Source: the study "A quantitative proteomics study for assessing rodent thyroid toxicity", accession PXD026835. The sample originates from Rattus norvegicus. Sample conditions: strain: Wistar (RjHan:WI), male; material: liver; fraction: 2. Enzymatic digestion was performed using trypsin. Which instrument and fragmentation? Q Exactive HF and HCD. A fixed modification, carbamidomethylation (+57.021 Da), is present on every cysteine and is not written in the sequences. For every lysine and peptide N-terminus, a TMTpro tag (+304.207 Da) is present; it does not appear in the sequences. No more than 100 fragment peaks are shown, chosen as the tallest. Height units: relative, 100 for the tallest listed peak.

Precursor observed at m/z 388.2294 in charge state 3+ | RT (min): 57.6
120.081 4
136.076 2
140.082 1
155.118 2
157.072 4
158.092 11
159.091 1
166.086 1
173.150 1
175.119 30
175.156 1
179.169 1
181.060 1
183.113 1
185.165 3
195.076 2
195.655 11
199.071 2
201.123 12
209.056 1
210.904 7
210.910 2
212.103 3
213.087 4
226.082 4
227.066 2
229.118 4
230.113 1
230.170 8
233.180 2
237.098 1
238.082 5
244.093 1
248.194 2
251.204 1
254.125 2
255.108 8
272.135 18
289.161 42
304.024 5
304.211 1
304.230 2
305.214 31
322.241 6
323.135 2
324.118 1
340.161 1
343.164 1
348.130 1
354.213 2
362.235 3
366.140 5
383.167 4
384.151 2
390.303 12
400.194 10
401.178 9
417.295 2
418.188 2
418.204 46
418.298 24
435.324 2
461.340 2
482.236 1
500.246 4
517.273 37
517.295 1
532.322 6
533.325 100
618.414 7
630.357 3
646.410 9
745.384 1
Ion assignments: 175.119: y1+ | 289.161: y2+ | 418.204: y3+ | 517.273: y4+ | 630.357: y5+ | 745.384: y6+ | 418.298: b1+ | 533.325: b2+ | 646.410: b3+ | 158.092: y1-NH3+ | 272.135: y2-NH3+ | 400.194: y3-H2O+ | 401.178: y3-NH3+ | 500.246: y4-NH3+ | 390.303: a1+ | 618.414: a3+ | 201.123: DI-CO internal | 226.082: EN-H2O internal | 229.118: DI internal | 244.093: EN internal | 343.164: VEN internal | 305.214: whole tag
Putative peptide: IDIVENR (confident)
Molecular formula: C44[13C]7H88N12[15N]2O16
Cleavages seen: 6 of 6
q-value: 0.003
From protein: Argininosuccinate synthase (Ass1, P09034)
Observed mass: 1161.666 Da
Order not fixed by the main ion series: none